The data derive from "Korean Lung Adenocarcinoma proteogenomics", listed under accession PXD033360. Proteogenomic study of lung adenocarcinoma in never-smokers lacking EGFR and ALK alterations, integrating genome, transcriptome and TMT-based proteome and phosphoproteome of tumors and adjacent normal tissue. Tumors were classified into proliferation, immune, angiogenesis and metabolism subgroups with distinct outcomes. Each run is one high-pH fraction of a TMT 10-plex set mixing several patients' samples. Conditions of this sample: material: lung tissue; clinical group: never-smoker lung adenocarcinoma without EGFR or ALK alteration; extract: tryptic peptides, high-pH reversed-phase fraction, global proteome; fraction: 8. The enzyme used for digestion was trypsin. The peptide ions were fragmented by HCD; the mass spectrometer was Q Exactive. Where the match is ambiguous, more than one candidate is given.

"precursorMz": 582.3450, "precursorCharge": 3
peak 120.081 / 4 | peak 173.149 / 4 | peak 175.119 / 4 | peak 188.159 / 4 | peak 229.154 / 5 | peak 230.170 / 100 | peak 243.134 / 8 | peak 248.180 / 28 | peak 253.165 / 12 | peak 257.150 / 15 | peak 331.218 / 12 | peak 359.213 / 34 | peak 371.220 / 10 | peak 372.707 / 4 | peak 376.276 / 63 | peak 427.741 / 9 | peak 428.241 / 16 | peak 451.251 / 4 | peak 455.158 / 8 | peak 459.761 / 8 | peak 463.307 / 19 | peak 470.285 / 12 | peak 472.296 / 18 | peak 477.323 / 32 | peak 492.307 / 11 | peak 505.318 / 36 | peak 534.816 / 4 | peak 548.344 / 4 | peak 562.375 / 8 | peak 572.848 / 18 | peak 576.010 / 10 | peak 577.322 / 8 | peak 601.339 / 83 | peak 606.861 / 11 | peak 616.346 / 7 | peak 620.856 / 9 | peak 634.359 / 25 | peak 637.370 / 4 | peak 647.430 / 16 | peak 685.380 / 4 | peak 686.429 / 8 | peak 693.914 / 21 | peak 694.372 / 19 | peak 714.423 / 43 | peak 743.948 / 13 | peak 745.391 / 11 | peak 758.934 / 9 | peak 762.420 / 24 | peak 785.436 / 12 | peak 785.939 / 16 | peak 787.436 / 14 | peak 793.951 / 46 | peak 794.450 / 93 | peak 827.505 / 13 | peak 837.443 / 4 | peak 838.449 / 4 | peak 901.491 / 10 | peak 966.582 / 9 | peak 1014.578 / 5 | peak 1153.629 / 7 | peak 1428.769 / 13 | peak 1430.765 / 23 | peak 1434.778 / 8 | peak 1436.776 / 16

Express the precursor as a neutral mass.
Evaluating 3 × (m/z − 1.00728) gives 1744.013 Da.

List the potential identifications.
1. [TMT6plex]-EIEILRQEEK[TMT6plex], very high, 99%

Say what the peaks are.
cleaved tag 230.170, int. IE 243.134, y2++ 253.165, a1 331.218, b1 359.213, y4-H2O++ 372.707, y1 376.276, y5-NH3++ 451.251, y5++ 459.761, b2 472.296, b6++ 492.307, y2 505.318, y7++ 572.848, b3 601.339, y3-H2O 616.346, b8++ 620.856, y3 634.359, y8++ 637.370, b9++ 685.380, a4 686.429, y9++ 693.914, b4 714.423, y4-NH3 745.391, y4 762.420, b5 827.505, y5-NH3 901.491, b6-NH3 966.582, y6-NH3 1014.578

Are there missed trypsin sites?
Yes; the enzyme missed 1, after R6.